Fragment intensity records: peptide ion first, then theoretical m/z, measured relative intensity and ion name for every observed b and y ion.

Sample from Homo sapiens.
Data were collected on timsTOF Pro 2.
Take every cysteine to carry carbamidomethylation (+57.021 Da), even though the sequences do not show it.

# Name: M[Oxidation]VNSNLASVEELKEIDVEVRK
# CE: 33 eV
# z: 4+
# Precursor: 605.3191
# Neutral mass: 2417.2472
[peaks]
	247.111 = 0.806 b2
	361.154 = 0.250 b3
	402.282 = 0.565 y3
	448.186 = 0.648 b4
	531.325 = 0.546 y4
	558.325 = 0.528 y9++
	562.229 = 0.676 b5
	614.867 = 1.000 y10++
	630.393 = 0.333 y5
	675.313 = 0.657 b6
	679.388 = 0.806 y11++
	743.909 = 0.778 y12++
	745.420 = 0.361 y6
	746.350 = 0.472 b7
	793.443 = 0.426 y13++
	836.959 = 0.861 y14++
	837.424 = 1.000 b15++
	858.504 = 0.370 y7
	872.478 = 1.000 y15++
	929.020 = 0.241 y16++
	986.042 = 0.685 y17++
	987.547 = 0.676 y8
	1029.557 = 0.750 y18++
	1115.642 = 0.454 y9
	1228.726 = 0.574 y10
END

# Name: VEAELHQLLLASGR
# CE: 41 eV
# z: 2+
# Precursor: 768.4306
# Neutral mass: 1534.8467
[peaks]
	542.282 = 0.096 b5
	616.378 = 0.575 y6
	679.341 = 0.670 b6
	729.462 = 1.000 y7
	807.400 = 0.766 b7
	857.520 = 0.947 y8
	994.579 = 0.500 y9
END

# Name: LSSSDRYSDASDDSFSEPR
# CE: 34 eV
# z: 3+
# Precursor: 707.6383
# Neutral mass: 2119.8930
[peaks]
	272.172 = 0.953 y2
	401.214 = 0.933 y3
	448.709 = 0.846 b8++
	476.704 = 0.638 y8++
	488.246 = 0.383 y4
	506.223 = 0.758 b9++
	541.741 = 0.564 b10++
	555.739 = 0.369 y10++
	585.257 = 0.463 b11++
	613.252 = 0.953 y11++
	635.315 = 0.846 y5
	646.315 = 0.403 b6
	700.284 = 0.383 b13++
	722.347 = 0.751 y6
	743.800 = 0.557 b14++
	809.379 = 0.429 b7
	816.350 = 0.866 y14++
	817.334 = 0.638 b15++
	837.374 = 0.591 y7
	860.850 = 0.470 b16++
	896.411 = 0.604 b8
	917.380 = 0.550 y16++
	925.372 = 0.201 b17++
	952.401 = 0.987 y8
	960.896 = 1.000 y17++
	1004.412 = 0.517 y18++
	1011.438 = 0.302 b9
	1039.433 = 0.168 y9
	1082.475 = 0.302 b10
	1110.470 = 0.597 y10
	1169.507 = 0.154 b11
	1225.497 = 0.322 y11
	1284.534 = 0.564 b12
	1312.529 = 0.154 y12
	1486.593 = 0.383 b14
END

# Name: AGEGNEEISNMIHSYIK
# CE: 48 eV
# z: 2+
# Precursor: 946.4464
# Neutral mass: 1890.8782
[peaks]
	260.197 = 0.516 y2
	423.260 = 0.723 y3
	510.292 = 0.440 y4
	558.215 = 0.560 b6
	647.351 = 0.352 y5
	687.258 = 0.729 b7
	760.435 = 0.358 y6
	800.342 = 0.377 b8
	891.476 = 0.182 y7
	1005.519 = 1.000 y8
	1092.551 = 0.371 y9
	1132.458 = 0.063 b11
	1205.635 = 0.176 y10
	1245.542 = 0.428 b12
	1334.677 = 0.289 y11
	1382.600 = 0.132 b13
	1463.720 = 0.126 y12
	1577.763 = 0.145 y13
	1632.696 = 0.057 b15
END

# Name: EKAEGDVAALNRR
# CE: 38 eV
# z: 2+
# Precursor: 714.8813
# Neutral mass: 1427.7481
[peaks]
	558.347 = 0.576 y4
	630.273 = 1.000 b6
	729.341 = 0.111 b7
	799.490 = 0.737 y7
	971.538 = 0.333 y9
	1171.618 = 0.535 y11
END